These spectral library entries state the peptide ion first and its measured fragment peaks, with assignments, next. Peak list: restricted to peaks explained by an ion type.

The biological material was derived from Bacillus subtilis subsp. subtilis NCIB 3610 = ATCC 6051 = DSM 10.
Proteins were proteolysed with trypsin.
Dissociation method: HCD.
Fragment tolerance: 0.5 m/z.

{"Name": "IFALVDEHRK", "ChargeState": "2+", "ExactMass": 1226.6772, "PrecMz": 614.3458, "ions": [[233.1, 100, "a2"], [261.2, 72, "b2"], [303.2, 13, "y2"], [332.2, 81, "b3"], [417.3, 12, "a4"], [440.3, 42, "y3"], [441.4, 14, "y3 M+1"], [448.8, 36, "y7^2"], [484.2, 32, "y8^2"], [557.7, 54, "y9^2"], [569.3, 42, "y4"], [605.3, 12, "prec-H2O^2"], [684.2, 56, "y5"], [783.3, 58, "y6"], [784.3, 18, "y6 M+1"], [896.3, 32, "y7"], [897.3, 12, "y7 M+1"], [967.5, 78, "y8"], [968.5, 23, "y8 M+1"], [1114.5, 12, "y9"]]}
Estimated confidence: 99%